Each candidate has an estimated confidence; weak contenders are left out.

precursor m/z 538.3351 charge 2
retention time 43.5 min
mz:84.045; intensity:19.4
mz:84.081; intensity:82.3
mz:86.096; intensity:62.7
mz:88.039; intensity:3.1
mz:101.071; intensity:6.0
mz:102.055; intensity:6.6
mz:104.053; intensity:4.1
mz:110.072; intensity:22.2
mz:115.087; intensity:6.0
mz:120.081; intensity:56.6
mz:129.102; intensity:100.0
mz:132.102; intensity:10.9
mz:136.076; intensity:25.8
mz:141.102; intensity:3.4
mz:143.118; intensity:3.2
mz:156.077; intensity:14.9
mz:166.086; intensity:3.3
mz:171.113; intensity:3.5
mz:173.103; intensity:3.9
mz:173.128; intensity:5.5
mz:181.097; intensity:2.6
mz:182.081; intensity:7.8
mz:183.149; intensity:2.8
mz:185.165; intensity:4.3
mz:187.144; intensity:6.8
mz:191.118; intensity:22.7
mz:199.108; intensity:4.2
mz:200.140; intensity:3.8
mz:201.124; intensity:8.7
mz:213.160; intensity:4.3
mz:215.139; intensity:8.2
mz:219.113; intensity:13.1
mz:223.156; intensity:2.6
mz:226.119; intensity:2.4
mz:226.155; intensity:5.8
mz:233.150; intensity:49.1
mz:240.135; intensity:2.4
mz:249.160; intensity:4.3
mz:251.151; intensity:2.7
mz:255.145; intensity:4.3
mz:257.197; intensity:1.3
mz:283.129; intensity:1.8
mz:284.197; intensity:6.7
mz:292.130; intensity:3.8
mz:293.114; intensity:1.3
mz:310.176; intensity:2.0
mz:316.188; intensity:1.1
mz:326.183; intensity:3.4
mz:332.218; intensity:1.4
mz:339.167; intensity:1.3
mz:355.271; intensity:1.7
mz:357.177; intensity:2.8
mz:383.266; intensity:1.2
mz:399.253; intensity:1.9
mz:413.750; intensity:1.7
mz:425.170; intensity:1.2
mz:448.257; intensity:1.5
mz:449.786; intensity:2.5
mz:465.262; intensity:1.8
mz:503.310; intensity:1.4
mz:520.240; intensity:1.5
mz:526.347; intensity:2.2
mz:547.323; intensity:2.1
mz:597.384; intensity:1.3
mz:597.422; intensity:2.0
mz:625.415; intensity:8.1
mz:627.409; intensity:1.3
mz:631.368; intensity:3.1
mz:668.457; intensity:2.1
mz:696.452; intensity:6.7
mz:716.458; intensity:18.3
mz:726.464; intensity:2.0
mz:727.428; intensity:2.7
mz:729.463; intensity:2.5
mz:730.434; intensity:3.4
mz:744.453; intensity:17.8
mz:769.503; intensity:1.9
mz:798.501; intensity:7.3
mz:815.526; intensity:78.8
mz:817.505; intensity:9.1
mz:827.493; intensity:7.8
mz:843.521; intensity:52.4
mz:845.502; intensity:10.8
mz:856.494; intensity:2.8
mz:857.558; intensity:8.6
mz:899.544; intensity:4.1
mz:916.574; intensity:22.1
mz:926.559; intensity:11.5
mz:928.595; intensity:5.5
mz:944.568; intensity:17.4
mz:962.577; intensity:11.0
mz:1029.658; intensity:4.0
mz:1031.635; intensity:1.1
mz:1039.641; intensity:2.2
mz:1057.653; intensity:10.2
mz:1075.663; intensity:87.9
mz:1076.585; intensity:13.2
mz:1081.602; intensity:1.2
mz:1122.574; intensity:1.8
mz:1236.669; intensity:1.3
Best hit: FAKRQLVTL
ID confidence: almost certain
Modified residues: none
Elemental formula: C50H86N14O12
Precursor mass error: +0.6 ppm
Matched intensity: 61%
Bonds covered: 8 of 8
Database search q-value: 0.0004
Precursor neutral mass: 1074.656 Da
Order not shown by the fragments: none
Assignments: 84.045: immonium Q-NH3 | 84.081: immonium K-NH3 | 86.096: immonium L/I | 101.071: immonium Q | 120.081: immonium F | 132.102: y1 | 191.118: a2 | 215.139: y2-H2O | 219.113: b2 | 233.150: y2 | 316.188: b5 2+ | 332.218: y3 | 413.750: b7-NH3 2+ | 503.310: b4 | 526.347: int. KRQL | 631.368: b5 | 716.458: a6 | 727.428: b6-NH3 | 729.463: y6 | 744.453: b6 | 815.526: a7 | 843.521: b7 | 857.558: y7 | 916.574: a8 | 926.559: b8-H2O | 928.595: y8 | 944.568: b8 | 1075.663: prec

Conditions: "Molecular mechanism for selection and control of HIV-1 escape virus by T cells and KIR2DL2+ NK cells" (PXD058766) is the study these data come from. Species listed for the study: Homo sapiens and Human immunodeficiency virus 1. The sample: strain: CD4.221-C*12:02; material: B lymphoblastoid cells; treatment: HIV-1 NL4-3 PolV472A infection; genotype: virus Pol V472A mutant; time: 3 days post infection; extract: HLA class I peptides (W6/32 immunoprecipitation); fraction: even fraction pool. Peptides analyzed as is, no protease digest. Tandem mass spectra were obtained on Q Exactive HF.